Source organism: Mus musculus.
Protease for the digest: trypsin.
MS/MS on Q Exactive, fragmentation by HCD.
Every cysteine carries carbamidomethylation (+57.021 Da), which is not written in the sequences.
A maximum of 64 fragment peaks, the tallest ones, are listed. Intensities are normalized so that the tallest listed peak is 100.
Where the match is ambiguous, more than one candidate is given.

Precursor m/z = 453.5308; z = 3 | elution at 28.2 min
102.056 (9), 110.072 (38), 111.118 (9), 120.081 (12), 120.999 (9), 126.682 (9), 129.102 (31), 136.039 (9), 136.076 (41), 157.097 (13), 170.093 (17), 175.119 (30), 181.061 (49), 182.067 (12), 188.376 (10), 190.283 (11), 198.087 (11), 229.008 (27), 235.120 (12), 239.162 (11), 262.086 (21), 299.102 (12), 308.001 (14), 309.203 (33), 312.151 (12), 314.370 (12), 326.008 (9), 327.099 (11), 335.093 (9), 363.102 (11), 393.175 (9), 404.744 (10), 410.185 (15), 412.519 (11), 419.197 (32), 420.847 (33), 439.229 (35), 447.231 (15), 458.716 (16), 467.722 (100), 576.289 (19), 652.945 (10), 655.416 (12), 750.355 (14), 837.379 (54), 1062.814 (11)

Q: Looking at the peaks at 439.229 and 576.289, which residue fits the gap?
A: Gap of 137.060 observed, consistent with residue mass 137.059 for histidine (H).

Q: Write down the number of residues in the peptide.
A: It has 11 residues.

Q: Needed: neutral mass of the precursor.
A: A neutral mass of 1357.571 Da follows from (m/z − 1.00728) × 3.

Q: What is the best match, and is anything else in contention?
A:
#1 NM(ox)YPSSSHYTR | high, 99%

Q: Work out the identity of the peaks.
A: 110.072 imm(H); 136.076 imm(Y); 175.119 y1; 198.087 b2-CH4SO; 262.086 b2; 312.151 y8+++; 419.197 y7++; 439.229 y3; 458.716 y8-H2O++; 467.722 y8++; 576.289 y4; 750.355 y6; 837.379 y7